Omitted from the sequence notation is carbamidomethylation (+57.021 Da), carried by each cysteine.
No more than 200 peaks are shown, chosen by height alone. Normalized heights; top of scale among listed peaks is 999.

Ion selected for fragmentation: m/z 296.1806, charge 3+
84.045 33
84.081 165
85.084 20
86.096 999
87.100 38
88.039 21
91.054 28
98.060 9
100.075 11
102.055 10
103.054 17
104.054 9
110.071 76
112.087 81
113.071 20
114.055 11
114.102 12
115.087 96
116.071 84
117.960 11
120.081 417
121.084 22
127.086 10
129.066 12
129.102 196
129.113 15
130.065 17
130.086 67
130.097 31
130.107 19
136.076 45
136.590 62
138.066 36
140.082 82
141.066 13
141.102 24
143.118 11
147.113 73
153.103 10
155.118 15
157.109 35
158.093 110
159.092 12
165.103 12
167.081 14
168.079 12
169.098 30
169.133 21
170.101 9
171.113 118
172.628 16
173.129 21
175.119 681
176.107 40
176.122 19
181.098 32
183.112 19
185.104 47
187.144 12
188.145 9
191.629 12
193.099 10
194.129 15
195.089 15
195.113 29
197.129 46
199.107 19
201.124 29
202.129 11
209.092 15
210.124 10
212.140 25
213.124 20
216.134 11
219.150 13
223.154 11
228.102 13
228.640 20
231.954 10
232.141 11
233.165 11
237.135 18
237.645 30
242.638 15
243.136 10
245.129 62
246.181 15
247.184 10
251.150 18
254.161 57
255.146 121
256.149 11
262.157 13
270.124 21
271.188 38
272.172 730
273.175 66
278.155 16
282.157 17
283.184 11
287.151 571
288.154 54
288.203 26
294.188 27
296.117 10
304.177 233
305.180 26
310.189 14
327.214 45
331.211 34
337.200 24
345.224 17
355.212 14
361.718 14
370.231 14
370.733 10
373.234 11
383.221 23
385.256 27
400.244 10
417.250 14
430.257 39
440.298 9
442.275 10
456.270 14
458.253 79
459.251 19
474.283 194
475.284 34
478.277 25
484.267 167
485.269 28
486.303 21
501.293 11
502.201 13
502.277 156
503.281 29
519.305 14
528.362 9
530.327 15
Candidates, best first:
#1 FRPTIPR: 99%
Mods: none | Elemental formula: C41H67N13O9 | Calculated monoisotopic mass: 885.5185 Da | Error: +1.7 ppm | Intensity explained: 67% | Backbone bonds with an ion: 6 of 6 | Protein match: protein-tyrosine-phosphatase (TGME49_268770, S8EXR4) | Residues: 290-296 | Taxon: Toxoplasma gondii | Residues whose order the peaks leave open: none
Peak labels: 86.096 [immonium L/I] | 87.100 [immonium L/I M+1] | 112.087 [immonium R-NH3] | 120.081 [immonium F] | 121.084 [immonium F M+1] | 129.113 [immonium R] | 136.590 [y2++] | 157.109 [y1-H2O] | 158.093 [y1-NH3] | 171.113 [internal-PT-CO] | 175.119 [y1] | 176.122 [y1 M+1] | 181.098 [internal-PT-H2O] | 199.107 [internal-PT] | 242.638 [b4-H2O++] | 254.161 [y2-H2O] | 255.146 [y2-NH3] | 256.149 [y2-NH3 M+1] | 272.172 [y2] | 273.175 [y2 M+1] | 287.151 [b2-NH3] | 288.154 [b2-NH3 M+1] | 304.177 [b2] | 305.180 [b2 M+1] | 337.200 [internal-RPT-H2O] | 355.212 [internal-RPT] | 361.718 [y6-NH3++] | 370.231 [y6++] | 370.733 [y6++ M+1] | 373.234 [a3] | 383.221 [b3-H2O] | 385.256 [y3] | 474.283 [a4] | 475.284 [a4 M+1] | 484.267 [b4-H2O] | 485.269 [b4-H2O M+1] | 486.303 [y4] | 502.277 [b4] | 503.281 [b4 M+1]

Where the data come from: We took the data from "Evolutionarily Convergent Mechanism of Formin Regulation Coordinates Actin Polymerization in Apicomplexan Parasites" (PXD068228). The sample is from Toxoplasma gondii ME49. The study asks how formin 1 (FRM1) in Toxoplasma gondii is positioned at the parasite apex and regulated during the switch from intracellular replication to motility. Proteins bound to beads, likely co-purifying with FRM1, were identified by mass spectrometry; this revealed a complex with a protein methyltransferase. Sample details: strain: ME49; extract: in-gel tryptic digest. Enzyme used for proteolysis: trypsin. MS/MS acquired on Orbitrap Eclipse.